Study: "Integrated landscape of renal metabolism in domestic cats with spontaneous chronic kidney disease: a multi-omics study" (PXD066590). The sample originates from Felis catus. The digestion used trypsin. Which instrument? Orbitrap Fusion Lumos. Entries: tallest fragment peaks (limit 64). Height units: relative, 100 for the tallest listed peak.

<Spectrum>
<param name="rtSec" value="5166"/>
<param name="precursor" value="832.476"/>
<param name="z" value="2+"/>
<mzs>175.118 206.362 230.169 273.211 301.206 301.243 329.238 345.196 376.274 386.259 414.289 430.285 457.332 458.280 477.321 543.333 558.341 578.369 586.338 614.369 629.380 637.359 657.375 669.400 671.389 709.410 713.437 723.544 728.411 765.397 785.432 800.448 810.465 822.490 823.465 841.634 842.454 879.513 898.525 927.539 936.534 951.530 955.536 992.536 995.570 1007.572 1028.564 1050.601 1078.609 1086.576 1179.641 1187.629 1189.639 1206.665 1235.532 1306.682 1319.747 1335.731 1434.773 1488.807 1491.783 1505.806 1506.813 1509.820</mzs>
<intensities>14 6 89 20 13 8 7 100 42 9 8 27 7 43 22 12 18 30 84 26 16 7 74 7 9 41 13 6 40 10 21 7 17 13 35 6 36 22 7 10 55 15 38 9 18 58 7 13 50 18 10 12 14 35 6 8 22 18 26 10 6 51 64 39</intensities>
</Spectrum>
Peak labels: 230.169 = cleaved tag; 345.196 = b1; 376.274 = y1; 430.285 = a2; 458.280 = b2; 477.321 = y2; 558.341 = a3; 578.369 = y3; 586.338 = b3; 629.380 = a4; 657.375 = b4; 709.410 = y4; 728.411 = b5; 785.432 = b6; 822.490 = y5; 823.465 = parent-18^2+; 842.454 = b7; 879.513 = y6; 927.539 = a8; 936.534 = y7; 955.536 = b8; 1007.572 = y8; 1078.609 = y9; 1086.576 = b9; 1187.629 = b10; 1189.639 = y10-17; 1206.665 = y10; 1319.747 = y11
Match: [+229.1629]-DIQAAGGIMTTK[+229.1629]
Confidence: 99%
Alternatives: none in contention
Mods: a TMT 6/10/11-plex tag on the N-terminus and a TMT 6/10/11-plex tag on K12
Formula: C66[13C]8H128N16[15N]2O22S
Monoisotopic mass: 1662.9380 Da
Share of listed intensity explained: 67%
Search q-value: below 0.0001
Source protein: Glutathione hydrolase (GGT1, A0ABI7Z0N0)
Location: 239-250
Protein's organism: Felis catus
Measured neutral mass: 1662.937 Da